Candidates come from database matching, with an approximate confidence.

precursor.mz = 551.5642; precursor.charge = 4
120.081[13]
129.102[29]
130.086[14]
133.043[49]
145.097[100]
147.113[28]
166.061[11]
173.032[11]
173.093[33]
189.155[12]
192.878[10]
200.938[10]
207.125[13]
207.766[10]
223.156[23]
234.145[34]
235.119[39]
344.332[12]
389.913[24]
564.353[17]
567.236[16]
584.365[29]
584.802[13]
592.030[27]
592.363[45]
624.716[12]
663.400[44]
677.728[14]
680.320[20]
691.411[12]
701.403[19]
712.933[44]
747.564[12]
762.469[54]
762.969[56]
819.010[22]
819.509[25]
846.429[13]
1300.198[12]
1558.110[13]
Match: TAC(cam)PHIVVGTPGRILALVNSK
Conf.: firm
Modified residues: carbamidomethylation on C3
Molecular formula: C97H167N29O27S
Mass error: -1.4 ppm
Matched intensity: 78%
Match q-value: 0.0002
Source protein: RNA helicase (LOC113494550, A0A7E5VKL2)
Protein positions: 161-181
Neutral mass: 2202.228 Da
Marked peaks:
129.102,y1-H2O
130.086,y1-NH3
133.043,Imm-C(cam)
145.097,a2
147.113,y1
173.093,b2
207.125,int. PH-CO
234.145,y2
235.119,int. PH
389.913,y11+++
567.236,b5
584.365,y11++
592.030,y17+++
592.363,y17+++ 13C
663.400,y13++
677.728,y19+++
680.320,b6
701.403,y20+++
712.933,y14++
762.469,y15++
762.969,y15++ 13C
819.010,y16++
819.509,y16++ 13C

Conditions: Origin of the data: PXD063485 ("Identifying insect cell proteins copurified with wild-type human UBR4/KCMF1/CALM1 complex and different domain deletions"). Taxonomy: Trichoplusia ni. The sample: strain: High Five cells; material: purified recombinant human UBR4/KCMF1/CALM1 complex with copurified insect proteins; extract: HisTrap affinity and size-exclusion purification. Proteins were digested with trypsin. Acquisition details: instrument Orbitrap Exploris 480, fragmentation HCD.